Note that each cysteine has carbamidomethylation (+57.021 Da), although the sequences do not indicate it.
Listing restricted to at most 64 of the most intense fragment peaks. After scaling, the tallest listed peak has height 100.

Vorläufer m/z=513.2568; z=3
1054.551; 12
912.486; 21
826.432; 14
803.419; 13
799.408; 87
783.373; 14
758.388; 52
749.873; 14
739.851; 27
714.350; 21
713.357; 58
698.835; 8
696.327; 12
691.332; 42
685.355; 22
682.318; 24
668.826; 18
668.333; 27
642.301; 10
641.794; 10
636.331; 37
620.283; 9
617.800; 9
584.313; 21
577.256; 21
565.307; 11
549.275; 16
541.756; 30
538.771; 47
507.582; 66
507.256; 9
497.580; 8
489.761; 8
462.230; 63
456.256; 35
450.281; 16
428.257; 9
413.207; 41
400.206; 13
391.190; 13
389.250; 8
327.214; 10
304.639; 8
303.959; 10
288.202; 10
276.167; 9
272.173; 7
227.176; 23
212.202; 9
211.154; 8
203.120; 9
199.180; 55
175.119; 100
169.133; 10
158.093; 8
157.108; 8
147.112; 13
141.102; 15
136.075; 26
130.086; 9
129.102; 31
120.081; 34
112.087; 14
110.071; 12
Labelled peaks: imm. R-17 = 112.087, b2-17^2 = 120.081, y1-18 = 157.108, y1-17 = 158.093, y1 = 175.119, int. LL-28 = 199.180, int. LL = 227.176, b3 = 327.214, y3 = 391.190, y7^2 = 413.207, b4 = 456.256, y4 = 462.230, p-18^3 = 507.256, p-17^3 = 507.582, b9^2 = 538.771, y9^2 = 541.756, b5 = 584.313, b11^2 = 617.800, y11^2 = 641.794, y11^2+i = 642.301, b12^2 = 682.318, y12^2 = 691.332, b6-17 = 696.327, b6 = 713.357, b7 = 826.432
Candidates, best first:
  RVAEQELLDASER + a sodium ion in place of a proton (+21.982 Da) (site open): 90%
Protein: Myosin-4 (Myh4, Q5SX39)
Organism: Mus musculus
Measured neutral mass: 1536.749 Da

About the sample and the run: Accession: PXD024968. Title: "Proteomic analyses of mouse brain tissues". The material is from Mus musculus. Peptides were generated by digestion with trypsin. MS instrument: Q Exactive HF | fragmentation: HCD.